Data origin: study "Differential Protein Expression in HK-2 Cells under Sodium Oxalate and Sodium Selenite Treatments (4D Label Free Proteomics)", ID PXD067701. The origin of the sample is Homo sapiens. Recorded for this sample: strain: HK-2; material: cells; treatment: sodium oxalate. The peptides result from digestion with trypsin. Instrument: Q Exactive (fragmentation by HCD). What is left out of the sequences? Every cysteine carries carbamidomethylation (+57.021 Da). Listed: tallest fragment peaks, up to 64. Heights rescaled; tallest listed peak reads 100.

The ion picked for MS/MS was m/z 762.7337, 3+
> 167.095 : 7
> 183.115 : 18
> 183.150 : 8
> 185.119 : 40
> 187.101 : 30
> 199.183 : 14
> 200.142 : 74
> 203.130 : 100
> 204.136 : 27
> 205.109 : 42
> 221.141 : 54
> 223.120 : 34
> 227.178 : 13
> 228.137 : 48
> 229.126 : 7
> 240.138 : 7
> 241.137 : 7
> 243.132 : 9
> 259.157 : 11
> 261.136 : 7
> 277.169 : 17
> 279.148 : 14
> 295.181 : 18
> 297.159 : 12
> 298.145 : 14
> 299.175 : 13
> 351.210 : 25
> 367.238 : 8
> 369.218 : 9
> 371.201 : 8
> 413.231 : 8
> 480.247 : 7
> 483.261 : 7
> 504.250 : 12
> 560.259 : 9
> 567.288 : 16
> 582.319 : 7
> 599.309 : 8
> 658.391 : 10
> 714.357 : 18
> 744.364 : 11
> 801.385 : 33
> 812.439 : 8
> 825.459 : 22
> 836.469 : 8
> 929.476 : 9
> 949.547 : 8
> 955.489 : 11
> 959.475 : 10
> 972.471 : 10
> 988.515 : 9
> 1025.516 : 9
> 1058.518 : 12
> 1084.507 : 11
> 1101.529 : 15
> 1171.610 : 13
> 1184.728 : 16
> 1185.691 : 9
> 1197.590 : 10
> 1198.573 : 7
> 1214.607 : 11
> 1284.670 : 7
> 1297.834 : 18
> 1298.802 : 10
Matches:
* NLATTVTEEILEK(carb)SFSEFGK | 90%
Modified residues: carbamylation on K13 | Molecular formula: C101H160N24O36 | Monoisotopic mass: 2285.1427 Da | Precursor error: +16.0 ppm | Bond coverage: 12 of 19 | Measured neutral mass: 2285.179 Da
Assignments: 200.142 = a2 | 204.136 = y2 | 228.137 = b2 | 299.175 = b3 | 351.210 = y3 | 480.247 = y4 | 483.261 = b5-H2O | 567.288 = y5 | 582.319 = b6-H2O | 599.309 = y10-NH3++ | 714.357 = y6 | 801.385 = y7 | 959.475 = b9 | 972.471 = y8 | 1084.507 = y9-NH3 | 1101.529 = y9 | 1197.590 = y10-NH3 | 1214.607 = y10